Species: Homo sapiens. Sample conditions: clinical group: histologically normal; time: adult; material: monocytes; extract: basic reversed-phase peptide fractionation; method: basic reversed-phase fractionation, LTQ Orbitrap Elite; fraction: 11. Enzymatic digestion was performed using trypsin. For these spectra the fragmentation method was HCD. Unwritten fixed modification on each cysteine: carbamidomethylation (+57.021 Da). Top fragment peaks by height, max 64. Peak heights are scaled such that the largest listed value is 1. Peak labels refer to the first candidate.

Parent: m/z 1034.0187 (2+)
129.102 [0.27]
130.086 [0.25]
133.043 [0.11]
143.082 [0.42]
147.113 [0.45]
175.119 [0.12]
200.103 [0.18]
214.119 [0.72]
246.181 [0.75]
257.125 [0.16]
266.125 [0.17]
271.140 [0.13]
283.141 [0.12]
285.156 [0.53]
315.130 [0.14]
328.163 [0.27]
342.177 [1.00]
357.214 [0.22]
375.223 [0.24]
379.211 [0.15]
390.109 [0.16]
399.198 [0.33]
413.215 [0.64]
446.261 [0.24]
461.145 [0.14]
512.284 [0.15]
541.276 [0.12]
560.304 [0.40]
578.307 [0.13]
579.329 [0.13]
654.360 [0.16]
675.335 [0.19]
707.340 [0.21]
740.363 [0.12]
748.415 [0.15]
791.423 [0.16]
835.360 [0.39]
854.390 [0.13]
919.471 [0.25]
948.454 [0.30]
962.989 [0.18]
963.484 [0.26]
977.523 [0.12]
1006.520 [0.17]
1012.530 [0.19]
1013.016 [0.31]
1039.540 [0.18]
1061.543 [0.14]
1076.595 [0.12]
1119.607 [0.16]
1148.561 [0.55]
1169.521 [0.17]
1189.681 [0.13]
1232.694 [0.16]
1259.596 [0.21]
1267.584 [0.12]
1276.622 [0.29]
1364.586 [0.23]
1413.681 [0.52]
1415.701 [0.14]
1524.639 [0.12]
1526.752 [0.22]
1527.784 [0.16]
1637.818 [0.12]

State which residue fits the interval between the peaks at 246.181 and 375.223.
The spacing of 129.042 matches glutamate (E), whose residue mass is 129.043.

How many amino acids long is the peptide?
Its length is 19 residues.

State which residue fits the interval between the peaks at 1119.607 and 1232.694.
The residue matching the gap of 113.087 is leucine or isoleucine (L/I), residue mass 113.084.

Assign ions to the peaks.
129.102 y1-H2O; 130.086 y1-NH3; 133.043 immonium C(cam); 143.082 b1; 147.113 y1; 200.103 int(AQ); 214.119 b2; 246.181 y2; 257.125 int(GAQ); 266.125 int(HQ); 271.140 int(AAGA); 285.156 b3; 315.130 int(NAE); 328.163 int(AGAQ); 342.177 b4; 357.214 y3-H2O; 375.223 y3; 379.211 int(QIH); 390.109 int(CDN); 413.215 b5; 446.261 y4; 461.145 int(CDNA); 541.276 b6; 560.304 y5; 654.360 b7; 675.335 y6; 707.340 y12++; 791.423 b8; 835.360 y7; 919.471 b9; 948.454 y8; 962.989 y18++; 963.484 y18++ M+1; 1006.520 b10; 1061.543 y9; 1119.607 b11; 1148.561 y10; 1232.694 b12; 1259.596 y11-NH3; 1276.622 y11; 1413.681 y12; 1526.752 y13; 1637.818 y14-NH3

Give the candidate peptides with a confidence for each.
{"(carb)-VAAGAQIHQSLLCDNAEVK": "99%"}